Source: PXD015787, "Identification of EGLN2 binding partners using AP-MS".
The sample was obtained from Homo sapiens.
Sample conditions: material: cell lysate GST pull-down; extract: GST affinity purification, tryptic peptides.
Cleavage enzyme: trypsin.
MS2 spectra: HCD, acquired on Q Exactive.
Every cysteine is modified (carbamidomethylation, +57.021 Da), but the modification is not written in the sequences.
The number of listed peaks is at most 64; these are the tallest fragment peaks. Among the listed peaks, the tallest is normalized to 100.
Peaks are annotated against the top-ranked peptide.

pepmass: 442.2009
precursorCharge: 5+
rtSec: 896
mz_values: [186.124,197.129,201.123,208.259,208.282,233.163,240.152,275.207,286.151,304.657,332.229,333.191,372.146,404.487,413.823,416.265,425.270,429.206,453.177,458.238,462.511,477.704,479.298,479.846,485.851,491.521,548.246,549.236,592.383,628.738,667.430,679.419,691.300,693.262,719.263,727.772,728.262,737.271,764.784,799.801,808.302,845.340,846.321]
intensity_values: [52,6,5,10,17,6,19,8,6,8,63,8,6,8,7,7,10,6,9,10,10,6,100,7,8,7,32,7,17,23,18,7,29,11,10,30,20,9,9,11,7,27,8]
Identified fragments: 275.207 y2 +KK | 332.229 y3 +G | 479.298 y4 +F | 240.152 y4++ | 592.383 y5 +L | 679.419 y6 +S | 429.206 b3 +(ac)-TER | 691.300 b5 +FD | 764.784 b11++ | 808.302 b12++ +S | 799.801 b12-NH3++ | 186.124 GK internal | 201.123 SL internal | 286.151 ER internal | 333.191 FGK internal | 548.246 ERFD internal
Leading candidate: (ac)-TERFDCHHCNESLFGKK
Conf.: fairly high, 90%
Competing matches: none in contention
Formula: C93H139N29O30S2
Precursor error: -0.1 ppm
Matched intensity: 55%
Bond coverage: 7 of 16
Neutral mass: 2205.968 Da
Order taken from the database: T1-R3, F4-D5, C6-E11